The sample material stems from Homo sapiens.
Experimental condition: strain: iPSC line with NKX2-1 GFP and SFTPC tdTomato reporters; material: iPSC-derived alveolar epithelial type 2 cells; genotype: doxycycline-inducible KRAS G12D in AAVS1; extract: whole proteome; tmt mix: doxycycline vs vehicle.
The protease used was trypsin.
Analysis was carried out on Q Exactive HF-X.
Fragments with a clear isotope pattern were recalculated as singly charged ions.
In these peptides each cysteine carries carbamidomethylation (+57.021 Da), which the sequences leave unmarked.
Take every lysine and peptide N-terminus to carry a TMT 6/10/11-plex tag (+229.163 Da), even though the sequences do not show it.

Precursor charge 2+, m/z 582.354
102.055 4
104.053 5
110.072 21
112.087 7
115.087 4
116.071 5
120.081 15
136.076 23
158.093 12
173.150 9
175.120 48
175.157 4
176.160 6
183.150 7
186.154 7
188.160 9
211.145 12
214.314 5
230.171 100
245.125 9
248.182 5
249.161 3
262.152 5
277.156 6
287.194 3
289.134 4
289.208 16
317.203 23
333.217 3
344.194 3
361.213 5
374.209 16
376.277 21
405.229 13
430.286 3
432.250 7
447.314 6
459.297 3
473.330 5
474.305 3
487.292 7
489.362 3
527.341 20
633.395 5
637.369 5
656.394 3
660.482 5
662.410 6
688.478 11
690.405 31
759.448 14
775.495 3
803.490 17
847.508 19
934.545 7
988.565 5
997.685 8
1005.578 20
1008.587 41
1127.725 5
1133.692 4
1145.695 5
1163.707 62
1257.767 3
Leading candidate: SPLYLVSR
Match confidence: firm, 99%
Elemental formula: C51[13C]4H91N12[15N]O14 | Explained intensity: 56% | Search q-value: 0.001 | Source protein: Protein ELYS (AHCTF1, Q8WYP5) | Protein positions: 1142-1149 | Protein's organism: Homo sapiens | Order not fixed by the main ion series: P2-L3
Explained peaks: 112.087: imm. R-NH3; 136.076: imm. Y; 158.093: y1-NH3+; 175.120: y1+; 230.171: cleaved tag; 245.125: y2-NH3+; 262.152: y2+; 289.208: a1+; 317.203: b1+; 344.194: y3-NH3+; 374.209: int PLY; 474.305: y4+; 487.292: int PLYL; 527.341: b3+; 637.369: y5+; 662.410: a4+; 690.405: b4+; 775.495: a5+; 803.490: b5+; 847.508: y7+; 1163.707: p+